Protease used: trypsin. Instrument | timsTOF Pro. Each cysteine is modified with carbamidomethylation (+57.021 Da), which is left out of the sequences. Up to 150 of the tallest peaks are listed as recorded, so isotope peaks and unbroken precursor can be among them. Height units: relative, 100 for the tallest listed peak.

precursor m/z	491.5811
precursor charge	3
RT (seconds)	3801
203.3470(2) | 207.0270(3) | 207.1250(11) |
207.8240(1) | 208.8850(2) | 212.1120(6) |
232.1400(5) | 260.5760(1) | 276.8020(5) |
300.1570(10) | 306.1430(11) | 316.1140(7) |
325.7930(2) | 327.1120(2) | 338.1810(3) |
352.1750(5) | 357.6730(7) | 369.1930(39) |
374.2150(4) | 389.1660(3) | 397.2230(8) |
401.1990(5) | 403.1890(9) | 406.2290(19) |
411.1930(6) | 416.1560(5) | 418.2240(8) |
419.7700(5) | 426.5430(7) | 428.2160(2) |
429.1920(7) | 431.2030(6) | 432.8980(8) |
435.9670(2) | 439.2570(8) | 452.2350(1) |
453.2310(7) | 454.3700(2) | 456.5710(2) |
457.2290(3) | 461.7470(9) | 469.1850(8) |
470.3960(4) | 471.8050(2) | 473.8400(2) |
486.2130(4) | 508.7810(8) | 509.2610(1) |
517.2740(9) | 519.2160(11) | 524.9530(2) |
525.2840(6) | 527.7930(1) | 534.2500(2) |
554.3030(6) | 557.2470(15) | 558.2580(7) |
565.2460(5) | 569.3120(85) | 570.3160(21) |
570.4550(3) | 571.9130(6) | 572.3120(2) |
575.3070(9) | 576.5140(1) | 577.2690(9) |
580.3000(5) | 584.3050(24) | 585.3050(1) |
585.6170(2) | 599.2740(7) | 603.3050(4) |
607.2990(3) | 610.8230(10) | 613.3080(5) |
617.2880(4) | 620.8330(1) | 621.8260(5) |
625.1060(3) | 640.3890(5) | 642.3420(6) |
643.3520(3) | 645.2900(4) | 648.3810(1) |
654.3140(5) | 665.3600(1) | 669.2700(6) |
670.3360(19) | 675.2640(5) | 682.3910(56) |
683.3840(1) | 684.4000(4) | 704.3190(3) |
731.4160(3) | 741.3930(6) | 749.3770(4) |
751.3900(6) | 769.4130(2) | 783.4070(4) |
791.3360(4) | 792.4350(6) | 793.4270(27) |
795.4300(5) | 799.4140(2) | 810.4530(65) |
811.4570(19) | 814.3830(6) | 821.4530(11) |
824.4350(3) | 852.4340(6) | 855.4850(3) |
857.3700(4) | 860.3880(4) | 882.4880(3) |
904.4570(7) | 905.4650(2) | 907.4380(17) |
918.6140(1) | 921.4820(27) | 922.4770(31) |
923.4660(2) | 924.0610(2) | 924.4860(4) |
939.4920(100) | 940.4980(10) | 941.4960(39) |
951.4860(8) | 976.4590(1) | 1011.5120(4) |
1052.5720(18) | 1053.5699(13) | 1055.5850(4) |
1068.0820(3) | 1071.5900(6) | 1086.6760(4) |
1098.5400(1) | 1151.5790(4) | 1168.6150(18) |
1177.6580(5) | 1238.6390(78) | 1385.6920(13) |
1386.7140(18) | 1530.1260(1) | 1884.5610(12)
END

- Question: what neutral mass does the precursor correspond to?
  By the relation M = (m/z − 1.00728) × 3, M is 1471.721 Da.

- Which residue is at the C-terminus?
  Arginine, written R.

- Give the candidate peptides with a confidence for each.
  SFADIEQIVTHGR
Confidence: very strong

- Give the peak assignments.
  232.1400  y2
369.1930  y3
569.3120  y5
682.3910  y6
810.4530  y7
939.4920  y8
1052.5720  y9
584.3050  y10 2+
1238.6390  y11
1385.6920  y12
306.1430  b3
534.2500  b5
791.3360  b7
352.1750  y3-NH3
452.2350  y4-H2O
665.3600  y6-NH3
792.4350  y7-H2O
793.4270  y7-NH3
397.2230  y7-NH3 2+
921.4820  y8-H2O
922.4770  y8-NH3
461.7470  y8-NH3 2+
575.3070  y10-H2O 2+
610.8230  y11-H2O 2+
645.2900  b6-H2O
338.1810  internal VTH
429.1920  internal ADIE
486.2130  internal DIEQ
570.3160  y5 iso1
811.4570  y7 iso1
940.4980  y8 iso1
1053.5699  y9 iso1